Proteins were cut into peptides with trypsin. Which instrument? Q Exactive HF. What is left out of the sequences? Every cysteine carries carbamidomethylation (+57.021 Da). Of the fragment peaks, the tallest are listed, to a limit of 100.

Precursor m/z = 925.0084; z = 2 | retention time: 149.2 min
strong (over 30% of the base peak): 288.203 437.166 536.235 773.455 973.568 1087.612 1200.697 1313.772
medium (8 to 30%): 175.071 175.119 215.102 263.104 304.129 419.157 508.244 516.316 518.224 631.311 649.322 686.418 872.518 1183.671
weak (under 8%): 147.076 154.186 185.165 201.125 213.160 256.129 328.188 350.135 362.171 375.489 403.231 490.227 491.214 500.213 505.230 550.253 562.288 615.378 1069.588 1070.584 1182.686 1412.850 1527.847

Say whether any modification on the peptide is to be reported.
None to report.

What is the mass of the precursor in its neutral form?
1848.002 Da, from (m/z − 1.00728) × 2.

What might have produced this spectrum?
1) SSFDVILNTVSAVIDLR | confident, 99%

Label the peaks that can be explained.
m/z 147.076: a2
m/z 175.071: b2
m/z 175.119: y1
m/z 185.165: int VI-CO
m/z 201.125: int TV
m/z 213.160: int VI
m/z 215.102: int DV
m/z 263.104: int FD
m/z 288.203: y2
m/z 304.129: b3-H2O
m/z 328.188: int DVI
m/z 350.135: int SFD
m/z 362.171: int FDV
m/z 403.231: y3
m/z 419.157: b4-H2O
m/z 437.166: b4
m/z 508.244: a5
m/z 516.316: y4
m/z 518.224: b5-H2O
m/z 536.235: b5
m/z 615.378: y5
m/z 631.311: b6-H2O
m/z 649.322: b6
m/z 686.418: y6
m/z 773.455: y7
m/z 872.518: y8
m/z 973.568: y9
m/z 1069.588: y10-H2O
m/z 1070.584: y10-NH3
m/z 1087.612: y10
m/z 1182.686: y11-H2O
m/z 1183.671: y11-NH3
m/z 1200.697: y11
m/z 1313.772: y12
m/z 1412.850: y13

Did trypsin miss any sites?
No, none.

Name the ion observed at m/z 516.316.
m/z 516.316: y4, the last 4 residues (IDLR), charge 1+.

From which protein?
NAD(P)-dependent alcohol dehydrogenase (NMQ05_02430, A0ACD4B7N1, Microbacterium maritypicum), residues 236 to 252; the same sequence is also encoded elsewhere (other genes: 3).